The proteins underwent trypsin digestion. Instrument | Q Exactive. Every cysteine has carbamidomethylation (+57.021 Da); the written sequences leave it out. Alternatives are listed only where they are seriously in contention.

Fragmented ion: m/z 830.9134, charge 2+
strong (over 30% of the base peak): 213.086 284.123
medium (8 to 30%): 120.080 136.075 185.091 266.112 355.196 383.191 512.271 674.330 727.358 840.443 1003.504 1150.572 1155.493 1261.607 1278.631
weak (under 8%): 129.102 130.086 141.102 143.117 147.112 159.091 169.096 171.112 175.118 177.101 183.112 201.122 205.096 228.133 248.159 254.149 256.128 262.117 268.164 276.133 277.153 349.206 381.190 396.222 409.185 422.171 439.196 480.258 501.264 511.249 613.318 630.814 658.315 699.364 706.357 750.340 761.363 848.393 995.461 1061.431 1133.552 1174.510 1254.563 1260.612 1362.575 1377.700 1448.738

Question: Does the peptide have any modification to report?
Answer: Negative.

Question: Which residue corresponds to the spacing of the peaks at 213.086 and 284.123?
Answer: The separation is 71.037, consistent with alanine (A) at residue mass 71.037.

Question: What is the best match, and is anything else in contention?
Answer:
1. DPAVQFYLNTYTTK, firm, 99%

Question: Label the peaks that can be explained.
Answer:
- 120.080: Imm-F
- 129.102: y(1)-H2O+
- 130.086: y(1)-NH3+
- 136.075: Imm-Y
- 141.102: internal PA-CO
- 143.117: internal AV-CO
- 147.112: y(1)+
- 169.096: internal PA
- 171.112: internal AV
- 185.091: a(2)+
- 213.086: b(2)+
- 228.133: internal VQ
- 248.159: y(2)+
- 256.128: a(3)+
- 266.112: b(3)-H2O+
- 268.164: internal PAV
- 276.133: internal QF
- 277.153: internal YL
- 284.123: b(3)+
- 349.206: y(3)+
- 355.196: a(4)+
- 383.191: b(4)+
- 396.222: internal PAVQ
- 439.196: internal QFY
- 511.249: b(5)+
- 512.271: y(4)+
- 613.318: y(5)+
- 630.814: y(10)-H2O++
- 658.315: b(6)+
- 706.357: internal PAVQFY
- 727.358: y(6)+
- 840.443: y(7)+
- 1003.504: y(8)+
- 1133.552: y(9)-NH3+
- 1150.572: y(9)+
- 1260.612: y(10)-H2O+
- 1261.607: y(10)-NH3+
- 1278.631: y(10)+
- 1377.700: y(11)+
- 1448.738: y(12)+
Apparently also in the isolation window: GFGFVCFSSPEEATK [z=2] - b(2)+ 205.096, b(3)+ 262.117, b(4)+ 409.185, y(6)+ 674.330, y(7)+ 761.363, y(8)+ 848.393, y(9)+ 995.461, y(10)+ 1155.493, y(11)+ 1254.563